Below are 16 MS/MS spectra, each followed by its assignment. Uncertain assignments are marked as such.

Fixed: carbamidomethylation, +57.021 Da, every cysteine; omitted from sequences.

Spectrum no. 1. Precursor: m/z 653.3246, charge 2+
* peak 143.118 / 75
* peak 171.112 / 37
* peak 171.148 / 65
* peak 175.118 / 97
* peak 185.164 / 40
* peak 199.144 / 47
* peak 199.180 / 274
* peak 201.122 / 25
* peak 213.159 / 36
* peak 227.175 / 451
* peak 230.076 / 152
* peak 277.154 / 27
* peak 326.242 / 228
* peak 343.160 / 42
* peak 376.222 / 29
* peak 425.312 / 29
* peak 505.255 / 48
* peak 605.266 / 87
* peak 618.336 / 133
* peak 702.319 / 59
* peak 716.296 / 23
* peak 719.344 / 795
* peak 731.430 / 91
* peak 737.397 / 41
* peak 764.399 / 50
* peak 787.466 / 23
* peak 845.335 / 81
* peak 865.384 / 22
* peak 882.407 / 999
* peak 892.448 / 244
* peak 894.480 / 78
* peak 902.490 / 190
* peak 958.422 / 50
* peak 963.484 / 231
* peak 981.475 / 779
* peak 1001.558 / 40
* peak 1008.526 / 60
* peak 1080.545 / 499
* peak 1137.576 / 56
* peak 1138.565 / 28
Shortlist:
1. NN[Deamidated]LAGAEELFAR [low]
2. N[Deamidated]NLAGAEELFAR [very low]
Peak annotations (first sequence): 175.118 (y1) | 230.076 (b2) | 343.160 (b3) | 892.448 (y8) | 963.484 (y9)

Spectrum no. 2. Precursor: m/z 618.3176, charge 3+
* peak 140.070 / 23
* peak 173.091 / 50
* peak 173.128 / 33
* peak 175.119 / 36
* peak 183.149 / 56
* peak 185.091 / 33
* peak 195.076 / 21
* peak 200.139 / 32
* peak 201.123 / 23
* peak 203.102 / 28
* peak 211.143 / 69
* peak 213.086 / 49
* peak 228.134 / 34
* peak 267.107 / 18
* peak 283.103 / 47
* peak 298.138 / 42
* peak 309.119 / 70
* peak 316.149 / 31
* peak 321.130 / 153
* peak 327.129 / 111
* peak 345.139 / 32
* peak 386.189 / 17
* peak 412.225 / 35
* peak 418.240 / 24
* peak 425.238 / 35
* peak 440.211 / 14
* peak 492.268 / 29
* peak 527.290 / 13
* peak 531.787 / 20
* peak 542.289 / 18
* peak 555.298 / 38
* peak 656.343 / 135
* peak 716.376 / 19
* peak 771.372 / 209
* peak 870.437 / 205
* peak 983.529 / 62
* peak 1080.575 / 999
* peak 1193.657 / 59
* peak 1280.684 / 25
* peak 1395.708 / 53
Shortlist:
1. ETNLDSLPLVDTHSK[Formyl]R [high]
Calculated mass: 1851.9327 Da
Precursor mass error: -0.9 ppm
Peak annotations: 173.128 (int SL-CO) | 175.119 (y1) | 183.149 (int LP-CO) | 200.139 (int NL-CO) | 201.123 (int SL) | 203.102 (a2) | 211.143 (int LP) | 213.086 (b2-H2O) | 228.134 (int NL) | 298.138 (int LDS-H2O) | 316.149 (int LDS) | 327.129 (b3-H2O) | 345.139 (b3) | 386.189 (y6^2) | 418.240 (y3) | 425.238 (int PLVD) | 440.211 (b4-H2O) | 492.268 (y8^2) | 531.787 (y9-H2O^2) | 555.298 (y4) | 656.343 (y5) | 771.372 (y6) | 983.529 (y8) | 1080.575 (y9) | 1193.657 (y10) | 1280.684 (y11) | 1395.708 (y12)

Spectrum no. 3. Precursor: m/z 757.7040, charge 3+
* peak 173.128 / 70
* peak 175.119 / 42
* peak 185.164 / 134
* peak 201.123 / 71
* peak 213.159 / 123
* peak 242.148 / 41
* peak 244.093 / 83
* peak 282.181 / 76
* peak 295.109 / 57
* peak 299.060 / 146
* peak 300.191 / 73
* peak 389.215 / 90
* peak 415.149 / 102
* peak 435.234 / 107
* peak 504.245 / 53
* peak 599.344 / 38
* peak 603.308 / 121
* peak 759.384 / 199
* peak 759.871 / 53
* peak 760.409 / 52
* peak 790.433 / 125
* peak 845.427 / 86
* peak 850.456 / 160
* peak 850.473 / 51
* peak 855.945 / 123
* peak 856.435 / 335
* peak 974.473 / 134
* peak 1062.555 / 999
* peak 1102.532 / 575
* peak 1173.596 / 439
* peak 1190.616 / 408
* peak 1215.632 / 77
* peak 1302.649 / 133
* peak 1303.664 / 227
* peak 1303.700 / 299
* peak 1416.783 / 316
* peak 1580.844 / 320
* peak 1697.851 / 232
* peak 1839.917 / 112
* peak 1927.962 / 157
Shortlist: no peptide assigned

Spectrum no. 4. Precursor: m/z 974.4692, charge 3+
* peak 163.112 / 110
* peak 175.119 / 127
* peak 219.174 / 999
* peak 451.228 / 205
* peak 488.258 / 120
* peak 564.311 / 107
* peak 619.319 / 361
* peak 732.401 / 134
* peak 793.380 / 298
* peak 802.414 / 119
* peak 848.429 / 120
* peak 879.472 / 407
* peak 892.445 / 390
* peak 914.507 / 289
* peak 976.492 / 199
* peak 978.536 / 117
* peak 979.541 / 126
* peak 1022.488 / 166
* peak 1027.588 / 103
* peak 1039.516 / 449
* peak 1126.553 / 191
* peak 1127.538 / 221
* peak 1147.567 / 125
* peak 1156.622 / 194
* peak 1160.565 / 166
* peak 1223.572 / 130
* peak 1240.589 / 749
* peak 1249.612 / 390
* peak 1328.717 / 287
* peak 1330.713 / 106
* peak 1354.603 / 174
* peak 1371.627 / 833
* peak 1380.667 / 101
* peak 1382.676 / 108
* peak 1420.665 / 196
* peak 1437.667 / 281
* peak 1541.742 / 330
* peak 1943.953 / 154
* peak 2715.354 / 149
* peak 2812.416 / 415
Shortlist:
1. QVHPDTGISSK[Formyl]AMGIMNSFVNDIFER [high]
Calculated mass: 2920.3848 Da
Precursor mass error: +0.3 ppm
Peak annotations: 175.119 (y1) | 451.228 (y3) | 564.311 (y4) | 793.380 (y6) | 848.429 (b8) | 892.445 (y7) | 1022.488 (b10) | 1039.516 (y8) | 1126.553 (y9) | 1160.565 (b11-H2O) | 1223.572 (y10-NH3) | 1240.589 (y10) | 1249.612 (b12) | 1354.603 (y11-NH3) | 1371.627 (y11) | 1380.667 (b13) | 1420.665 (b14-NH3) | 1437.667 (b14) | 1541.742 (y13)

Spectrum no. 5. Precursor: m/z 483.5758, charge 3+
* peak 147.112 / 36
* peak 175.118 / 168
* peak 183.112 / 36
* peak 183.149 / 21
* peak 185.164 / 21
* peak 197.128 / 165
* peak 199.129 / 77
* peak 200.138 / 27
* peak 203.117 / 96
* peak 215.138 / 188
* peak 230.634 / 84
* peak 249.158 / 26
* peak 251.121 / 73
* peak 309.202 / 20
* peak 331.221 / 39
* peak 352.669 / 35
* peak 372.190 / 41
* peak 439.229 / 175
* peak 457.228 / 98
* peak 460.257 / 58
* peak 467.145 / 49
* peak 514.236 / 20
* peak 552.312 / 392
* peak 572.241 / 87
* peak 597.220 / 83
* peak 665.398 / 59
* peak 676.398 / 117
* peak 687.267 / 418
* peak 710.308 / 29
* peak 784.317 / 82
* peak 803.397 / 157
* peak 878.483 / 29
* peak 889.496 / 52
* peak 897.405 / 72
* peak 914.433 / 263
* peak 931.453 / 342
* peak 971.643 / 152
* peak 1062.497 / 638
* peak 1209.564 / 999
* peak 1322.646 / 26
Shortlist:
1. RQN[Deamidated]GDDPLLTYR [high]
Calculated mass: 1447.7056 Da
Precursor mass error: +0.0 ppm
Peak annotations: 175.118 (y1) | 439.229 (y3) | 552.312 (y4) | 572.241 (b5) | 665.398 (y5) | 687.267 (b6) | 784.317 (b7) | 897.405 (b8)

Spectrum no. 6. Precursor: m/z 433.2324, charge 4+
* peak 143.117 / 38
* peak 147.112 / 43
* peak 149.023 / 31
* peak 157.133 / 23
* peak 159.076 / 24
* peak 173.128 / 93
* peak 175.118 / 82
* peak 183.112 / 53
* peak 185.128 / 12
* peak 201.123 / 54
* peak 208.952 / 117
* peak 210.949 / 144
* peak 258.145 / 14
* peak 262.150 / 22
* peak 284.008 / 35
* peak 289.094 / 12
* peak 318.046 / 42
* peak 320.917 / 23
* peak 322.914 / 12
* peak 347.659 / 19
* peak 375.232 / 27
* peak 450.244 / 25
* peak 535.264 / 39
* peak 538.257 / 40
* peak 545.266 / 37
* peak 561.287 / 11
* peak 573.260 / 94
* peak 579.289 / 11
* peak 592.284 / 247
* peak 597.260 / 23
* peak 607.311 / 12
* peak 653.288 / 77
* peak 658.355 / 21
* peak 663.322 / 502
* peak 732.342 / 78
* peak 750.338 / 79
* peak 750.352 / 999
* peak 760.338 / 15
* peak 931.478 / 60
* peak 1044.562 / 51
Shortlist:
1. ASREEILAQAK[Methyl]ENEK [very low]
2. ASREEILAQAKE[Methyl]NEK [very low]
Peak annotations (first sequence): 147.112 (y1) | 159.076 (b2) | 258.145 (y2-H2O) | 545.266 (a5) | 573.260 (b5) | 931.478 (y8) | 1044.562 (y9)

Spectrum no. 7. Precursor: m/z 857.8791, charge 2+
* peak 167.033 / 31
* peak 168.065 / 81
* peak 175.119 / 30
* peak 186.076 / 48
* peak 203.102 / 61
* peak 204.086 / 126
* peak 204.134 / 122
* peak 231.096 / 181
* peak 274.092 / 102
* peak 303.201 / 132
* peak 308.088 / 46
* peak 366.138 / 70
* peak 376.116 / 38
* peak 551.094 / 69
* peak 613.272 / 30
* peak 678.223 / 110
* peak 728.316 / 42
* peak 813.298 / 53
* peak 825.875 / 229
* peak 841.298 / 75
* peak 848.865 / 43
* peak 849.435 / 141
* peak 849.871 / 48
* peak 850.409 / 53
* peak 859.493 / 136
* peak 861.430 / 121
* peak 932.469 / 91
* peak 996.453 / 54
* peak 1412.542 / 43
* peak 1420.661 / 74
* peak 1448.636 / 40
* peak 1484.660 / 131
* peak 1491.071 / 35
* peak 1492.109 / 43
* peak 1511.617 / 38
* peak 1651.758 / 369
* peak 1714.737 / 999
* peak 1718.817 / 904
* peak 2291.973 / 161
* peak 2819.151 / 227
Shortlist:
1. TEMEDLM[Oxidation]SSK[Methyl]DDVGK [very low]
2. TEMEDLM[Oxidation]SSKD[Methyl]DVGK [very low]
3. TEMEDLM[Oxidation]SSKDD[Methyl]VGK [very low]
Peak annotations (first sequence): 203.102 (a2) | 204.134 (y2) | 231.096 (b2) | 303.201 (y3) | 825.875 (parent-CH4SO^2) | 848.865 (parent-H2O^2) | 849.435 (y8) | 932.469 (y9-CH4SO) | 996.453 (y9) | 1412.542 (b12) | 1420.661 (y13-CH4SO) | 1484.660 (y13) | 1511.617 (b13) | 1714.737 (parent)

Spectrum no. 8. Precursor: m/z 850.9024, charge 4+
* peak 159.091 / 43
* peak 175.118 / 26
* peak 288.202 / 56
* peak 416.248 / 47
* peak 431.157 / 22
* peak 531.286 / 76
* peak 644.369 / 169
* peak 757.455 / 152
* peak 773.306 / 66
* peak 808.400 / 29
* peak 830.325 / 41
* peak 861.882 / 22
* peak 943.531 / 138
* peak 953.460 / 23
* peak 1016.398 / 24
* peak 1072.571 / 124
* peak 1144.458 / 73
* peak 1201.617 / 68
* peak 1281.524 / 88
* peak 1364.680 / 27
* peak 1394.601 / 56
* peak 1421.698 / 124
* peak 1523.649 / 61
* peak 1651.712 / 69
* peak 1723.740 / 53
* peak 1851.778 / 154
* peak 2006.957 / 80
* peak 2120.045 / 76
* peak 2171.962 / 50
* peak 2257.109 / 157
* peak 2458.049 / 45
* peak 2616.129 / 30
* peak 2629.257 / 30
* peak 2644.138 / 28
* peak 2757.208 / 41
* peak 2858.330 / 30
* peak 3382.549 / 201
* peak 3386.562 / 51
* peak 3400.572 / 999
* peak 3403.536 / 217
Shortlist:
1. M[Oxidation]VSDIN[Ammonia-loss]NGWQHLEQAEKGYEEWLLNEIR [very low]
2. M[Oxidation]VSDINN[Ammonia-loss]GWQHLEQAEKGYEEWLLNEIR [very low]
Peak annotations (first sequence): 159.091 (imm. W) | 175.118 (y1) | 288.202 (y2) | 431.157 (b4-H2O) | 531.286 (y4) | 644.369 (y5) | 757.455 (y6) | 773.306 (b7) | 830.325 (b8) | 861.882 (b15^2) | 943.531 (y7) | 1016.398 (b9) | 1072.571 (y8) | 1144.458 (b10) | 1201.617 (y9) | 1281.524 (b11) | 1364.680 (y10) | 1394.601 (b12) | 1421.698 (y11) | 1523.649 (b13) | 1651.712 (b14) | 1851.778 (b16) | 2006.957 (y16) | 2120.045 (y17) | 2257.109 (y18) | 2458.049 (b21) | 2616.129 (a22) | 2644.138 (b22) | 2757.208 (b23) | 3400.572 (parent)

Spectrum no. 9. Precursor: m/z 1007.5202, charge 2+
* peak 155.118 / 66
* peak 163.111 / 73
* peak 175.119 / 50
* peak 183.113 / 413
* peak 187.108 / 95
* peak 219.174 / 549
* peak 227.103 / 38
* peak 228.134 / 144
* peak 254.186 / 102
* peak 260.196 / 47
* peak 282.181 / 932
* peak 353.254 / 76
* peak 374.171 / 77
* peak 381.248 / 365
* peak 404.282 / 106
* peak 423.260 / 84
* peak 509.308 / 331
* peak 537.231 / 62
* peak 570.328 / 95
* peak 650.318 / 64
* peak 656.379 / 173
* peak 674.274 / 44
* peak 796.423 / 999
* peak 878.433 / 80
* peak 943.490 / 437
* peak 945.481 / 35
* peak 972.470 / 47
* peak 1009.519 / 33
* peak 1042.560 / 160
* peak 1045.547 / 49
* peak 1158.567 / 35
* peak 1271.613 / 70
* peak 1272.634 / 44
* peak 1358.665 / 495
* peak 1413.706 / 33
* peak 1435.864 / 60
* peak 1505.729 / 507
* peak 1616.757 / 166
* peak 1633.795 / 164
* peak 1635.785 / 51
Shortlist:
1. [Delta:H(2)C(2)]-VGVVQFSNDVFPEFYLK [high]
Calculated mass: 2013.0248 Da
Precursor mass error: +0.5 ppm
Peak annotations: 155.118 (a2) | 183.113 (b2) | 227.103 (int PE) | 228.134 (int VQ) | 254.186 (a3) | 260.196 (y2) | 282.181 (b3) | 353.254 (a4) | 374.171 (int FPE) | 381.248 (b4) | 423.260 (y3) | 509.308 (b5) | 537.231 (int PEFY) | 570.328 (y4) | 650.318 (int PEFYL) | 656.379 (b6) | 796.423 (y6) | 943.490 (y7) | 972.470 (b9) | 1042.560 (y8) | 1358.665 (y11) | 1505.729 (y12) | 1616.757 (y13-NH3) | 1633.795 (y13)

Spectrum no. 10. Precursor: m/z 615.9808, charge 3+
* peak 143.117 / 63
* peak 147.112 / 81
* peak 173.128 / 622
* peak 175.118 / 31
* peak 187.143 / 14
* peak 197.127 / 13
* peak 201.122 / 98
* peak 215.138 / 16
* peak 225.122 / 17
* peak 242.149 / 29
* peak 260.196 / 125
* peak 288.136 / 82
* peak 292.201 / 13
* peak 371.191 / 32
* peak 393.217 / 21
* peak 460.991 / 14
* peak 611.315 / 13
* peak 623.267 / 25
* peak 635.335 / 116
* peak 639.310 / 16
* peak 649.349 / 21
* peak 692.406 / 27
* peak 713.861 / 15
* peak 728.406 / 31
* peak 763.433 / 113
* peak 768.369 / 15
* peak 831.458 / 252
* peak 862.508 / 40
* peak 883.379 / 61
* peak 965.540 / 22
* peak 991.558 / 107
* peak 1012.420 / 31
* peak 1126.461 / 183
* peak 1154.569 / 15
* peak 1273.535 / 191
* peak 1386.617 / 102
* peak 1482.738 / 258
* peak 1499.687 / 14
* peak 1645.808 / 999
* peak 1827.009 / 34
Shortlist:
1. SIYGEK[Methyl]FEDENFILK [moderate]
2. SIYGE[Methyl]KFEDENFILK [very low]
Peak annotations (first sequence): 147.112 (y1) | 173.128 (a2) | 187.143 (y3^2) | 201.122 (b2) | 260.196 (y2) | 763.433 (y6) | 1154.569 (y9) | 1482.738 (y12) | 1645.808 (y13)

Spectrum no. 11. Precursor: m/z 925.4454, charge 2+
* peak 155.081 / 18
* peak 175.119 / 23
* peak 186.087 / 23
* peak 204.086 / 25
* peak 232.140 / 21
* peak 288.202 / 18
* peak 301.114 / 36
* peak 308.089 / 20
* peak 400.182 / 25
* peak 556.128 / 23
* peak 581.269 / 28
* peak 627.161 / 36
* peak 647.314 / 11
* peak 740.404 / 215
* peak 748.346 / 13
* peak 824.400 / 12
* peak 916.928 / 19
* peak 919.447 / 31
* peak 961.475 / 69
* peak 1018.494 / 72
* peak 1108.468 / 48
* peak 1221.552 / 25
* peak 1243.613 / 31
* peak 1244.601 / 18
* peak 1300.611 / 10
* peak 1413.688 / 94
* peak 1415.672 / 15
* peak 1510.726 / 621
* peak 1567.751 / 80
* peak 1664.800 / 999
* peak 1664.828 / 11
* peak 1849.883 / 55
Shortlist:
1. GQPGPP[Oxidation]GPQGPP[Oxidation]GIGYEGR [moderate]
Peak annotations: 155.081 (int PG) | 175.119 (y1) | 186.087 (b2) | 232.140 (y2) | 581.269 (y5) | 824.400 (y17-NH3^2) | 916.928 (parent-NH3^2) | 961.475 (y9) | 1018.494 (y10) | 1243.613 (y12) | 1413.688 (y14) | 1510.726 (y15) | 1567.751 (y16) | 1664.800 (y17) | 1849.883 (parent)

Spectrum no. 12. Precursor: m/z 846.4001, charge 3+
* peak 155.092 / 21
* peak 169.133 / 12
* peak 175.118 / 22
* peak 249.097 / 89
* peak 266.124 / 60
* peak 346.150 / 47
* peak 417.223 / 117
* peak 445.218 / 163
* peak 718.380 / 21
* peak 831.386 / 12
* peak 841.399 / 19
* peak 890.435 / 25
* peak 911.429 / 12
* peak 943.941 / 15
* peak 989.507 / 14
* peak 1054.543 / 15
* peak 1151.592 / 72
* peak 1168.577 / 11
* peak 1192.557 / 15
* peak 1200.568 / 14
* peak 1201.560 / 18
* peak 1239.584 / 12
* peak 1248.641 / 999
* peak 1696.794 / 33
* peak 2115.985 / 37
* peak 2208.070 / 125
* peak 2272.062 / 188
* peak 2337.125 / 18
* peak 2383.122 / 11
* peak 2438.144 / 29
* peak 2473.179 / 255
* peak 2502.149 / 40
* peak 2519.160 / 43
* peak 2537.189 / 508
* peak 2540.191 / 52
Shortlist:
1. HQGVM[Oxidation]VGMGQK[Methyl]DSYVGDEAQSKR [very low]
2. HQGVMVGM[Oxidation]GQK[Methyl]DSYVGDEAQSKR [very low]
Peak annotations (first sequence): 175.118 (y1) | 249.097 (b2-NH3) | 266.124 (b2) | 718.380 (y6) | 841.399 (y15^2) | 890.435 (y8) | 989.507 (y9) | 1200.568 (y22^2) | 1239.584 (y11) | 2115.985 (y19) | 2208.070 (y21-CH4SO) | 2272.062 (y21) | 2383.122 (y22-NH3) | 2537.189 (parent)

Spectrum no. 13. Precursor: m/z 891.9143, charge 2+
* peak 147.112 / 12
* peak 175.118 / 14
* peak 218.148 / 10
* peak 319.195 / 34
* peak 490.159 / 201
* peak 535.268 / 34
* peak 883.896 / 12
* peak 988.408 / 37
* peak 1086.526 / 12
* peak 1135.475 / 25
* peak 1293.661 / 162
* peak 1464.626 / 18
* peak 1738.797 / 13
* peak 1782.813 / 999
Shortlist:
1. M[Oxidation]SASD[Dehydrated]PNSSIFLTDTAK [very low]
2. M[Oxidation]SAS[Dehydrated]DPNSSIFLTDTAK [very low]
3. M[Oxidation]S[Dehydrated]ASDPNSSIFLTDTAK [very low]
Peak annotations (first sequence): 147.112 (y1) | 218.148 (y2) | 319.195 (y3) | 490.159 (b5) | 535.268 (y5) | 988.408 (b10) | 1135.475 (b11) | 1293.661 (y12) | 1464.626 (b14) | 1782.813 (parent)

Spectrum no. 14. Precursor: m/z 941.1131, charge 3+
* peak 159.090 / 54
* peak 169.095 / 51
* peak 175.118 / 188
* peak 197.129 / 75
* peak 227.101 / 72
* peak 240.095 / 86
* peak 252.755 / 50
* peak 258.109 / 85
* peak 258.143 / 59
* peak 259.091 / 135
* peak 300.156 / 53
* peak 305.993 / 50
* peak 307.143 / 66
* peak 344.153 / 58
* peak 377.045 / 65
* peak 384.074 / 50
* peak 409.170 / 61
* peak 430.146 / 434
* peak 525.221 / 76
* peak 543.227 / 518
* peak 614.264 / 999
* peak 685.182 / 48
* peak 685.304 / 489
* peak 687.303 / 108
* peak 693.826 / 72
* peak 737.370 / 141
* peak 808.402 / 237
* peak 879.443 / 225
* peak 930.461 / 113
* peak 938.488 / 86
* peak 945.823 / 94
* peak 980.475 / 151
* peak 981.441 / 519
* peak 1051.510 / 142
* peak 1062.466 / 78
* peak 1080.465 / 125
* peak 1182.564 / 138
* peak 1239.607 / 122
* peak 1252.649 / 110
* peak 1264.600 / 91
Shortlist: unassigned

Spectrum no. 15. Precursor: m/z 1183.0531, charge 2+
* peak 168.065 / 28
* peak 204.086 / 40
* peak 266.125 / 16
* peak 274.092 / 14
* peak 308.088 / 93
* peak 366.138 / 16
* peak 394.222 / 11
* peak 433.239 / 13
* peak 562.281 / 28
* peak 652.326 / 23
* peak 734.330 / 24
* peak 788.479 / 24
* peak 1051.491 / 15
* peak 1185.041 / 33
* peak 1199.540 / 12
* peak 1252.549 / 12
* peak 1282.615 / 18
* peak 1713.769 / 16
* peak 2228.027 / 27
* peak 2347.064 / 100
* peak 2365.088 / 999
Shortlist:
1. HQGVMVGMGQK[Methyl]DSYVGDEAQSK [very low]
2. HQGVMVGMGQKD[Methyl]SYVGDEAQSK [very low]
Peak annotations (first sequence): 266.125 (b2) | 433.239 (y4) | 562.281 (y5) | 652.326 (b6) | 734.330 (y7) | 1713.769 (y16) | 2228.027 (y21) | 2365.088 (parent)

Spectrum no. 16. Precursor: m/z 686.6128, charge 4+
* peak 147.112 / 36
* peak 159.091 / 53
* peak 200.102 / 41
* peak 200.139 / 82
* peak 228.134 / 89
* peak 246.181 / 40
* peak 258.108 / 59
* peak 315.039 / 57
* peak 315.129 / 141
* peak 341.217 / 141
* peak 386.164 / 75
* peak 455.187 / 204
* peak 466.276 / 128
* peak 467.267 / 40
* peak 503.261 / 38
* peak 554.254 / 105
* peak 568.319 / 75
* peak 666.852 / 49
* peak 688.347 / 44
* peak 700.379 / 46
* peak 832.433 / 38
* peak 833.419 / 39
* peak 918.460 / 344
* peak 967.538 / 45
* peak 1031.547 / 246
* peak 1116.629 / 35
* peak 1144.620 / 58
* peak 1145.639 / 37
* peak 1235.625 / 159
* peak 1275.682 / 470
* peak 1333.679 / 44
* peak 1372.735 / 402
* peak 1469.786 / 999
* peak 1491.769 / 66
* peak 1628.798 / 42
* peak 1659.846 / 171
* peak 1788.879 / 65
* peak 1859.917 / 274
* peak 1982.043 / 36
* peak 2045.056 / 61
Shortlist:
1. RKPADLHNLAPGTHPPFLTFN[Deamidated]GDVK [very low]
Peak annotations: 147.112 (y1) | 246.181 (y2) | 568.319 (b5) | 688.347 (y19^3) | 833.419 (b23^3) | 1116.629 (b10) | 1235.625 (y11) | 1491.769 (b14-NH3)

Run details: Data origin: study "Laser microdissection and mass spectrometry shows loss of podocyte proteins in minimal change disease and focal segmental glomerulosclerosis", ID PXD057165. Sample species: Homo sapiens. Digestion: trypsin. Tandem mass spectra were obtained on Q Exactive.